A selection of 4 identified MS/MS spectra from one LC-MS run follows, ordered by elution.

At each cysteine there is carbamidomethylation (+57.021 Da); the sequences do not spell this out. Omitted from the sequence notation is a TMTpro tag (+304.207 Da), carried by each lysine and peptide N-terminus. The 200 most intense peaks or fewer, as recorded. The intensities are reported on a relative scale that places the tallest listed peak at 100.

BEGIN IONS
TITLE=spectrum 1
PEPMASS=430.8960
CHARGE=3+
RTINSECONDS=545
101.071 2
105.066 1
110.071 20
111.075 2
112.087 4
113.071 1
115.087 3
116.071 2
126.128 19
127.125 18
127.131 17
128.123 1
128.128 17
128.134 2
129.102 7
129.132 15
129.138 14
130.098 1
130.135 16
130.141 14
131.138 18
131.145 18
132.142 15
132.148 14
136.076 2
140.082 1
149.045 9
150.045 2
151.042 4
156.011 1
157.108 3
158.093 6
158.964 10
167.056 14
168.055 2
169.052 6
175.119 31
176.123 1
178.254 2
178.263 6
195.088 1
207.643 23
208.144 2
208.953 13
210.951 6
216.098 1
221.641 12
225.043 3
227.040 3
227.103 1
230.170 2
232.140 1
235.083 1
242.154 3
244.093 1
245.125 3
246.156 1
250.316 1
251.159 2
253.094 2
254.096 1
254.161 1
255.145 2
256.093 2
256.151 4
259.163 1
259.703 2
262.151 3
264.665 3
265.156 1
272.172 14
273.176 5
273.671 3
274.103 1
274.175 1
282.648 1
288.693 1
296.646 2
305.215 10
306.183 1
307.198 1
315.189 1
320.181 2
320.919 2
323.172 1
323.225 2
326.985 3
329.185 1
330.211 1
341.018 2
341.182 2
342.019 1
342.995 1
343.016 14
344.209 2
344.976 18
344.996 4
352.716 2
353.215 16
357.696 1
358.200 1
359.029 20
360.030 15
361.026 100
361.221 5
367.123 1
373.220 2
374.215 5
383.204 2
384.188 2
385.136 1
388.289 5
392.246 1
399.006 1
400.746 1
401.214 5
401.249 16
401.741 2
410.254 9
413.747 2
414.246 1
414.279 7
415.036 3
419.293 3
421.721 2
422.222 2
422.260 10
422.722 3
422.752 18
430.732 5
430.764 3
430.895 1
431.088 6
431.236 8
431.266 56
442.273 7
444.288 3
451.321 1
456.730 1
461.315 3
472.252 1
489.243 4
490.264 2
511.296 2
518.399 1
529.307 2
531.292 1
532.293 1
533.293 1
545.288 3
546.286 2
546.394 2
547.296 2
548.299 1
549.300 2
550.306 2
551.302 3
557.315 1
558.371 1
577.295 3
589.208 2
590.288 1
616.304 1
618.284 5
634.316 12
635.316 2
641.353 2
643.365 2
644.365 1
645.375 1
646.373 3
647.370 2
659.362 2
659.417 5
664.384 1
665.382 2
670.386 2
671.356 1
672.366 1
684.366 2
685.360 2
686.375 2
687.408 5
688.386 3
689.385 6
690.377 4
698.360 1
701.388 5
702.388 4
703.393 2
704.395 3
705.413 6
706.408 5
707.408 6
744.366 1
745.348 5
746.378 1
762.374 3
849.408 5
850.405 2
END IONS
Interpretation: HSQGSEVSR
Confidence: firm, 99%
Molecular formula: C46[13C]7H88N16[15N]2O19
Species: Mus musculus
Measured neutral mass: 1289.666 Da
Peaks accounted for: y1 175.12; Imm-H 110.07; reporter 126.13; reporter 127.13; reporter 131.14; reporter 131.15; reporter 127.13; reporter 128.13; reporter 130.14; reporter 132.14; reporter 129.13; reporter 132.15; reporter 129.14; reporter 130.14; y6 634.32; b1++ 221.64; intact tag 305.22; b1 442.27; a1 414.28; y1-NH3 158.09; y3 361.22; b5++ 401.21; y7-NH3 745.35; y8 849.41; b2-H2O++ 256.15; Imm-R-NH3 112.09; y5 577.30; y2-NH3 245.13; y1-H2O 157.11; y7 762.37; y2 262.15; Imm-Q 101.07; int(GSE-H2O) 256.09; y4 490.26; y8 isotope 850.41; b2 529.31; b3-H2O++ 320.18; y6 isotope 635.32; Imm-H isotope 111.08; reporter 128.13; b2-H2O 511.30; y4-H2O 472.25; b6-H2O++ 456.73; y1 isotope 176.12; reporter 128.12; y7-H2O 744.37; y6-H2O 616.30; int(GSE) 274.10; b4++ 357.70; b2++ 265.16; p+++ 430.90; b4++ isotope 358.20; b3++ 329.19

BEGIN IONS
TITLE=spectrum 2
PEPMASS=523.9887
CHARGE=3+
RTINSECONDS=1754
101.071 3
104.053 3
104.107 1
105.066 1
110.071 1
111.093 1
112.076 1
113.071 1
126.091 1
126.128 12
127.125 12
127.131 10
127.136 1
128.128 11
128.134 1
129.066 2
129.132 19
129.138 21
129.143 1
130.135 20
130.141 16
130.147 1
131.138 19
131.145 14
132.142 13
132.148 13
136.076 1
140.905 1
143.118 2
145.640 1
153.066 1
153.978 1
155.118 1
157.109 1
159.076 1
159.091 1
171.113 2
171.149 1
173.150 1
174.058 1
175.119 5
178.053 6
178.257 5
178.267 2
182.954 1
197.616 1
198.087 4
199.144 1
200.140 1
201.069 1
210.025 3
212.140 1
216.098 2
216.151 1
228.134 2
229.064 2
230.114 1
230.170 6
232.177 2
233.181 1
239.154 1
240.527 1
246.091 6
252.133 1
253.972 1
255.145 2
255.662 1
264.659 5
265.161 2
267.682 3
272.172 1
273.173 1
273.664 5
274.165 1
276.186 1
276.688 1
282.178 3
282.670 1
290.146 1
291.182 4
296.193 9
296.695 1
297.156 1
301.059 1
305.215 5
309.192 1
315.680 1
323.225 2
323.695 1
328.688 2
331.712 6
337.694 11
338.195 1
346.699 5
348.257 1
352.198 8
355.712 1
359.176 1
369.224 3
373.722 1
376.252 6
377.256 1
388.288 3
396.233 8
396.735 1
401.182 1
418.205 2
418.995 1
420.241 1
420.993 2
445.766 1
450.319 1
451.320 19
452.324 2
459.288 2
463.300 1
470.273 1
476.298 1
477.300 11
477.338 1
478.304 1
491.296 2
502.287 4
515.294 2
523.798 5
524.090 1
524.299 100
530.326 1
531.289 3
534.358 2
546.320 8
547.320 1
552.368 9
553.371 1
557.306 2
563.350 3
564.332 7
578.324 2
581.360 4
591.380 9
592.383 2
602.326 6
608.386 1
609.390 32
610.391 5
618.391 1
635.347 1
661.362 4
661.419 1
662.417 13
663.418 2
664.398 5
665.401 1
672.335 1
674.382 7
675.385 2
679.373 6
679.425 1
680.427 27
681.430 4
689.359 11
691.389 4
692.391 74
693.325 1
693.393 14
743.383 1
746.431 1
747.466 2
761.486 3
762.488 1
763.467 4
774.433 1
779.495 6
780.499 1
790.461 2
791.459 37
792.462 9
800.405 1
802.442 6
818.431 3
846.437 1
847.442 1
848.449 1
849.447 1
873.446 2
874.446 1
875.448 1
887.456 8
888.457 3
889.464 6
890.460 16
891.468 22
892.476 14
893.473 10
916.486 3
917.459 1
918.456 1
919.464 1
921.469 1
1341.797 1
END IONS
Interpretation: ATSQVVAGTK
Confidence: firm, 99%
Molecular formula: C56[13C]14H122N14[15N]4O21
Species: Mus musculus
Measured neutral mass: 1568.944 Da
Peaks accounted for: b4 692.39; b5 791.46; y3 609.39; y4 680.43; reporter 129.14; reporter 130.14; reporter 131.14; reporter 129.13; y1 451.32; reporter 130.14; b4 isotope 693.39; reporter 131.15; reporter 132.14; y4-H2O 662.42; reporter 132.15; reporter 126.13; reporter 127.13; b2 477.30; reporter 128.13; reporter 127.13; b5 isotope 792.46; y3-H2O 591.38; y2 552.37; y3-H2O++ 296.19; b3-H2O 546.32; b4-H2O 674.38; b3 564.33; y5 779.50; b1 376.25; y4-H2O++ 331.71; a4 664.40; y3 isotope 610.39; intact tag 305.22; y4 isotope 681.43; a5 763.47; int(SQ-H2O) 198.09; y5-H2O 761.49; Imm-Q 101.07; y2-H2O++ 267.68; int(AG) 129.07; int(VA) 171.11; y4-H2O isotope 663.42; y1 isotope 452.32; y3-H2O isotope 592.38; b2-H2O 459.29; y2-H2O 534.36; int(SQ) 216.10; int(VA-CO) 143.12; int(QV) 228.13; b4-H2O isotope 675.39; int(VV-CO) 171.15; b5-NH3 774.43; a4 isotope 665.40; y5 isotope 780.50; b3-H2O isotope 547.32; int(VV) 199.14; y2 isotope 553.37; a1 348.26; b2 isotope 478.30; int(QV-CO) 200.14; reporter 129.14; reporter 130.15; reporter 128.13; reporter 127.14; b1 isotope 377.26; int(AGT) 230.11; int(GT) 159.08; y3-H2O++ isotope 296.70; y5-H2O isotope 762.49

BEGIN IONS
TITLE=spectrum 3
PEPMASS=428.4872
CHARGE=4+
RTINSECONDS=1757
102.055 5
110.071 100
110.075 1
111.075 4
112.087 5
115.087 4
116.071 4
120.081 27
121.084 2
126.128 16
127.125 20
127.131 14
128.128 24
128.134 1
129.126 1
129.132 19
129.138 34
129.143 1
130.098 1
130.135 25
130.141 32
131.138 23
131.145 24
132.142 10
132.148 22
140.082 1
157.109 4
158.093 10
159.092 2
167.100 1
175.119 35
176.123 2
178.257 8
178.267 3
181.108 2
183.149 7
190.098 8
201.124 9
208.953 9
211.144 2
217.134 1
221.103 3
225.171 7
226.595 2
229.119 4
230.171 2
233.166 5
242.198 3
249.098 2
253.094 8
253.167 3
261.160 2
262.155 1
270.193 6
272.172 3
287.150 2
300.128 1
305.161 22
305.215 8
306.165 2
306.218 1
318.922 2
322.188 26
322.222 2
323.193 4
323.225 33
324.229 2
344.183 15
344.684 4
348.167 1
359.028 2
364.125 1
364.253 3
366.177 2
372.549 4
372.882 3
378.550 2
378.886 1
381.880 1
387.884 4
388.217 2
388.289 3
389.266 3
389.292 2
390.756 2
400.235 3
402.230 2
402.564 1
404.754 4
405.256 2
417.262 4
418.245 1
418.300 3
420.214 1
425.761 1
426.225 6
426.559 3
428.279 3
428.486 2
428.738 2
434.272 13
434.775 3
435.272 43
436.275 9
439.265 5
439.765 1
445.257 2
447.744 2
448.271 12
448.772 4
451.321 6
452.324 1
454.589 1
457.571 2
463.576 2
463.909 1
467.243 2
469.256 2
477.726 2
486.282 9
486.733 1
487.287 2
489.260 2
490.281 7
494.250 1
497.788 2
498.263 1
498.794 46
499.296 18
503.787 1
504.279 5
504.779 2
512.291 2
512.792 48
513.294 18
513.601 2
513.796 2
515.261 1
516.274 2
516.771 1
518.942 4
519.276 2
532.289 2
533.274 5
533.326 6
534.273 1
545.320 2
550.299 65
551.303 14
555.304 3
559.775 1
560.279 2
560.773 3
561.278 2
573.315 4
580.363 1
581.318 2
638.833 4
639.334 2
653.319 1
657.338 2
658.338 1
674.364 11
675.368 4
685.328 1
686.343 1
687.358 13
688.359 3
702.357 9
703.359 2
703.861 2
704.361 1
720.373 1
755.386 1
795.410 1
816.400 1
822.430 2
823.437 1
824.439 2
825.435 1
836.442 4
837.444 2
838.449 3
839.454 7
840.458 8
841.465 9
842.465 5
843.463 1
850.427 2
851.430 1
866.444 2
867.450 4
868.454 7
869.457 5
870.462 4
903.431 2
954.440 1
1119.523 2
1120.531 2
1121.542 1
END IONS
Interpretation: RIFSSEHDIFR
Confidence: firm, 98%
Molecular formula: C71[13C]7H120N20[15N]2O21
Species: Mus musculus
Measured neutral mass: 1709.920 Da
Peaks accounted for: Imm-H 110.07; y4 550.30; b6++ 512.79; y3 435.27; y1 175.12; reporter 129.14; reporter 130.14; Imm-F 120.08; y2 322.19; reporter 130.14; reporter 128.13; reporter 131.15; reporter 131.14; reporter 132.15; y2-NH3 305.16; reporter 127.13; reporter 129.13; b6++ isotope 513.29; reporter 126.13; y5++ 344.18; reporter 127.13; y4 isotope 551.30; y5 687.36; b5++ 448.27; reporter 132.14; y1-NH3 158.09; int(DI-CO) 201.12; y3 isotope 436.28; intact tag 305.22; int(HD) 253.09; b8+++ 426.23; b5-H2O++ 439.27; b6-NH3++ 504.28; int(IF-CO) 233.17; Imm-R-NH3 112.09; Imm-E 102.06; y4-NH3 533.27; int(DI) 229.12; b8++ 638.83; b4++ 404.75; y1-H2O 157.11; b7+++ 387.88; y2 isotope 323.19; b5++ isotope 448.77; y5++ isotope 344.68; y3-H2O 417.26; Imm-H isotope 111.08; b8+++ isotope 426.56; y5 isotope 688.36; y2-NH3 isotope 306.17; y9-H2O isotope 1120.53; y1 isotope 176.12; p++++ isotope 428.74; b4++ isotope 405.26; b7+++ isotope 388.22; y9-H2O 1119.52; b8++ isotope 639.33; y7 903.43; int(IF) 261.16; b6++ 2nd isotope 513.80; p++++ 428.49; b6-NH3++ isotope 504.78; b7++ 581.32; int(HDI) 366.18; Imm-F isotope 121.08; y4-H2O 532.29; y9-H2O 2nd isotope 1121.54; y4-NH3 isotope 534.27; b5-H2O++ isotope 439.77; reporter 128.13; y6 816.40; b6-H2O++ 503.79; intact tag isotope 306.22; y8-H2O++ 486.73; y3-NH3 418.25; reporter 129.14; reporter 129.13

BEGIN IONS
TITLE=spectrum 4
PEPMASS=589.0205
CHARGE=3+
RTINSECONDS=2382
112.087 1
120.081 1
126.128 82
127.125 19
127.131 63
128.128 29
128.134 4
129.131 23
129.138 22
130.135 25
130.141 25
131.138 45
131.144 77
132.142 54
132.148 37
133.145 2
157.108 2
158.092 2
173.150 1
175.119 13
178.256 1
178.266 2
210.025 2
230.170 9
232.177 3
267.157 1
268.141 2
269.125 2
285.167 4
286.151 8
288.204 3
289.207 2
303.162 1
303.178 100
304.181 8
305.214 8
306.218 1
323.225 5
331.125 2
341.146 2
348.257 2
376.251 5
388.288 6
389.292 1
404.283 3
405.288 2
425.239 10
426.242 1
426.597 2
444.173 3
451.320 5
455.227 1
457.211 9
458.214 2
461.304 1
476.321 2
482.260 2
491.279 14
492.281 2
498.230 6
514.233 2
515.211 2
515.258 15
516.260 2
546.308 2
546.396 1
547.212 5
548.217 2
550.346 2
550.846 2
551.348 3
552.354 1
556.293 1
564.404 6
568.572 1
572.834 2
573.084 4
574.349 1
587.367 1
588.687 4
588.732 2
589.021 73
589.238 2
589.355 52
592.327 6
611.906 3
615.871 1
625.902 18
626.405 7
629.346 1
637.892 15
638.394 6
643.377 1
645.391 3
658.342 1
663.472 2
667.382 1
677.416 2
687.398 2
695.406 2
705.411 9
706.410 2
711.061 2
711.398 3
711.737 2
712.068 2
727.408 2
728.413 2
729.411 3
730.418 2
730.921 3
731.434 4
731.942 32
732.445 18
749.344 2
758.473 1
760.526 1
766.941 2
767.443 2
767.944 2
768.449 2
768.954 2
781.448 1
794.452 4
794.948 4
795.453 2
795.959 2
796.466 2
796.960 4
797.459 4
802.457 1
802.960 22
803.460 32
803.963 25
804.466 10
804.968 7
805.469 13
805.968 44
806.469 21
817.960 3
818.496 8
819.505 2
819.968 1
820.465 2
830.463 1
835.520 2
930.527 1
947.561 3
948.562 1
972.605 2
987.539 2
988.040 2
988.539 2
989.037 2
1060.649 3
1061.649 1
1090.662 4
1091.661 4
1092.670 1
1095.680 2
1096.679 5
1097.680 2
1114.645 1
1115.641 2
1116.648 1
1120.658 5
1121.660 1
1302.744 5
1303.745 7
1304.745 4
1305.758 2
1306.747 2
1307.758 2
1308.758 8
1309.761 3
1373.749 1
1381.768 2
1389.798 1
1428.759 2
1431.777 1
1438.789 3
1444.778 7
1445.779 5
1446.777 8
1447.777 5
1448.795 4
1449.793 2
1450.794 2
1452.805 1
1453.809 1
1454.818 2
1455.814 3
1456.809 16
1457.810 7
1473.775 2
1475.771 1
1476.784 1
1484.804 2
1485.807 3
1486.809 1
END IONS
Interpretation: ADTLLKPDQR
Confidence: firm, 99%
Molecular formula: C65[13C]14H135N17[15N]4O23
Species: Mus musculus
Measured neutral mass: 1764.040 Da
Peaks accounted for: y2 303.18; reporter 126.13; reporter 131.14; p+++ 589.02; reporter 127.13; reporter 132.14; p+++ isotope 589.36; reporter 131.14; reporter 132.15; b8++ 731.94; reporter 128.13; reporter 130.14; reporter 130.14; reporter 129.13; reporter 129.14; reporter 127.13; b6++ 625.90; b8++ isotope 732.45; y4 515.26; y8++ 637.89; b2 491.28; y1 175.12; b4 705.41; y2-NH3 286.15; intact tag 305.21; b5 818.50; y2 isotope 304.18; b6++ isotope 626.41; b3 592.33; y8++ isotope 638.39; y4-NH3 498.23; b1 376.25; y2-H2O 285.17; reporter 128.13; int(KPD) 645.39; y6 1060.65; y5 947.56; y9++ 695.41; b5 isotope 819.51; y1-NH3 158.09; b2 isotope 492.28; b4-H2O 687.40; a1 348.26; int(PDQ) 341.15; y4 isotope 516.26; b4 isotope 706.41; a4 677.42; y1-H2O 157.11; reporter 133.15; int(TLLK) 760.53; y6 isotope 1061.65; Imm-R-NH3 112.09; y9 1389.80; int(LKPD) 758.47; y7++ 587.37; y5 isotope 948.56; int(LK) 546.40; intact tag isotope 306.22; y5-NH3 930.53

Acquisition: The sample derives from Mus musculus. Conditions of this sample: material: heart. The protease used was trypsin. Acquired on Orbitrap Fusion Lumos with HCD.